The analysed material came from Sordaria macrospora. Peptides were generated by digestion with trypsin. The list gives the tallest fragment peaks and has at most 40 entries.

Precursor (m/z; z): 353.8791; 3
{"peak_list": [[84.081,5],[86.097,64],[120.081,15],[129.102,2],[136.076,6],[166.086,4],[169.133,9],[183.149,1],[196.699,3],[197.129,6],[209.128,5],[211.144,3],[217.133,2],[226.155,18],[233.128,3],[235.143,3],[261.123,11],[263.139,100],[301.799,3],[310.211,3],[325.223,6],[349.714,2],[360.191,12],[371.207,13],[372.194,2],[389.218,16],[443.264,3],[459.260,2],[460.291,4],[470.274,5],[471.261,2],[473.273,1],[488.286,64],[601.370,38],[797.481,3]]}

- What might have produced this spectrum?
    KPYVLPVPF | 99%

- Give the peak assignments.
  * 84.081 = imm(K-NH3)
* 86.097 = imm(L/I)
* 120.081 = imm(F)
* 136.076 = imm(Y)
* 166.086 = y1
* 169.133 = int PV-CO
* 183.149 = int LP-CO
* 197.129 = int PV
* 209.128 = b2-NH3
* 211.144 = int LP
* 226.155 = b2
* 233.128 = int PY-CO
* 261.123 = int PY
* 263.139 = y2
* 310.211 = int VLP
* 349.714 = b6++
* 360.191 = int PYV
* 371.207 = b3-H2O
* 372.194 = b3-NH3
* 389.218 = b3
* 459.260 = y4
* 460.291 = a4
* 470.274 = b4-H2O
* 471.261 = b4-NH3
* 473.273 = int PYVL
* 488.286 = b4
* 601.370 = b5

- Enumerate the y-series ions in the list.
  y1, y2 and y4.

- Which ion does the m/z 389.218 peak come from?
  m/z 389.218 represents b3, namely the first 3 residues (KPY), charge 1+.

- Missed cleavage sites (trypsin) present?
  Count: 0.